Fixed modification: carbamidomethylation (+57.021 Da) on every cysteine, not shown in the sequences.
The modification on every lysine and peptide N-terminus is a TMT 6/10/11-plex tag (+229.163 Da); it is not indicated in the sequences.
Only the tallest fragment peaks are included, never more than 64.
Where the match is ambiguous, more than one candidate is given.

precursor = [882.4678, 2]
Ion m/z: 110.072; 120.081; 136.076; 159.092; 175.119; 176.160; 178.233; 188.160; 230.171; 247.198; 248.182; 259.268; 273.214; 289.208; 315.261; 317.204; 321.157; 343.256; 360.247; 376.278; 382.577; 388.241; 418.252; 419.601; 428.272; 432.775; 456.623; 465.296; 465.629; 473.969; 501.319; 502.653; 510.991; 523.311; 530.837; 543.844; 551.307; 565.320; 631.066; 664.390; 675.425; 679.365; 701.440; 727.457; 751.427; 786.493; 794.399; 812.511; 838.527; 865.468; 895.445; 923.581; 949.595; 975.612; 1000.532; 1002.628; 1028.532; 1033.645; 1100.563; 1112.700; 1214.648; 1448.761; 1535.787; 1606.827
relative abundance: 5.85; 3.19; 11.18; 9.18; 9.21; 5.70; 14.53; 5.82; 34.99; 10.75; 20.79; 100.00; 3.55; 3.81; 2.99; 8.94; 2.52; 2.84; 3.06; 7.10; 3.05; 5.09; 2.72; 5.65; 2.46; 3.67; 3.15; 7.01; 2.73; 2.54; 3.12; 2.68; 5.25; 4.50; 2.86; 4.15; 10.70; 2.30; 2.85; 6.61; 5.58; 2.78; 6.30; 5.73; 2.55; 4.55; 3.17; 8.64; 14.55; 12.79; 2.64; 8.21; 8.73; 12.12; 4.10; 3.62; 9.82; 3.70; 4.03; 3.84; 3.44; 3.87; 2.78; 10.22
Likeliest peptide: SAYLSNYWVLYR
Estimated probability: 0.99
Runners-up: none close
Modified residues: only the fixed ones
Chemical formula: C82[13C]4H123N18[15N]O21
Precursor error: -2.0 ppm
Intensity explained: 29%
Precursor neutral mass: 1762.921 Da
Fragment annotation:
- tag ion, 230.171
- b6, 865.468
- immonium Y, 136.076
- b3, 551.307
- b7, 1028.532
- y1, 175.119
- immonium W, 159.092
- b1, 317.204
- b4, 664.390
- b2, 388.241
- a3, 523.311
- a7, 1000.532
- y8, 1100.563
- a1, 289.208
- a2, 360.247
- b5, 751.427
- y2-NH3, 321.157

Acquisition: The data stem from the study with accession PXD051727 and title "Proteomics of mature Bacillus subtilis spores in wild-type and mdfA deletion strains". The sample comes from Bacillus subtilis PY79. Proteolytic enzyme: trypsin. Instrument used: Orbitrap Fusion.